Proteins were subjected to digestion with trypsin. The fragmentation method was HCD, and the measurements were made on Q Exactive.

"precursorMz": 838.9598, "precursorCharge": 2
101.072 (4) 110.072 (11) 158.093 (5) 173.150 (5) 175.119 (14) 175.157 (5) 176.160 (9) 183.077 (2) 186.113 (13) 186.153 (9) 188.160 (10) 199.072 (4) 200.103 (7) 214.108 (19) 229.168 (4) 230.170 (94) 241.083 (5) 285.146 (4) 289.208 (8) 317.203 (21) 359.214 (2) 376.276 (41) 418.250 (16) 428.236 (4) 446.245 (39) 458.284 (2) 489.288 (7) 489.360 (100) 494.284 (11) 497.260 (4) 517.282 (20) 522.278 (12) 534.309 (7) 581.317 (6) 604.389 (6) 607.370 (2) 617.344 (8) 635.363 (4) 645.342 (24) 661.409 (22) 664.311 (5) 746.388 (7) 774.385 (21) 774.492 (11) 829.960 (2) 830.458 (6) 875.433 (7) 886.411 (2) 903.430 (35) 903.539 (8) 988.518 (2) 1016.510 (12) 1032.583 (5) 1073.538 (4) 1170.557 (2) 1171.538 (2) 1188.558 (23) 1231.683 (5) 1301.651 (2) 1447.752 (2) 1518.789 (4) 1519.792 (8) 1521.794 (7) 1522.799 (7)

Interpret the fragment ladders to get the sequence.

The precursor m/z of 838.9598 at charge 2+ translates to a neutral mass of 1675.905 Da.

y series read C-terminus first; origin at water plus a proton (19.018):
y1 376.276: +357.258 = K(+229.16)
y2 489.360: +113.084 = L/I
y3 604.389: +115.029 = D
y4 661.409: +57.020 = G
y5 774.492: +113.083 = L/I
y6 903.539: +129.047 = E
y7 1032.583: +129.044 = E
y9 1231.683: +199.100 = maybe A + Q; order not shown
The whole peptide (MH+) lies 445.23 above the last y ion, matching maybe D + T, or E + S, after taking off the terminal +229.16; order not shown

b ladder as read from the N-terminus, with a proton (1.007) as the base:
b1 317.203: +316.196 = S with the terminal +229.16
b2 446.245: +129.042 = E
b3 517.282: +71.037 = A
b4 645.342: +128.060 = Q
b5 774.385: +129.043 = E
b6 903.430: +129.045 = E
b7 1016.510: +113.080 = L/I
b8 1073.538: +57.028 = G
b9 1188.558: +115.020 = D
b10 1301.651: +113.093 = L/I
From the final b ion to the whole peptide (MH+ minus water): 357.25 = K(+229.16)

With a calculated mass of 1675.903 Da, [TMT6plex]-SEAQEEIGDLK[TMT6plex] is the matched peptide. The mass differences alone cannot distinguish L from I.

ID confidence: almost certain
Peak labels: 376.28 (y(1)), 489.36 (y(2)), 604.39 (y(3)), 661.41 (y(4)), 774.49 (y(5)), 903.54 (y(6)), 1032.58 (y(7)), 1231.68 (y(9)), 317.20 (b(1)), 446.25 (b(2)), 517.28 (b(3)), 645.34 (b(4)), 774.39 (b(5)), 903.43 (b(6)), 1016.51 (b(7)), 1073.54 (b(8)), 1188.56 (b(9)), 1301.65 (b(10)), 428.24 (b(2)-H2O), 1170.56 (b(9)-H2O), 1171.54 (b(9)-NH3), 289.21 (a(1)), 418.25 (a(2)), 489.29 (a(3)), 617.34 (a(4)), 746.39 (a(5)), 875.43 (a(6)), 988.52 (a(7)), 829.96 (p-H2O^2+), 200.10 (internal AQ), 101.07 (Q immonium), 230.17 (whole tag)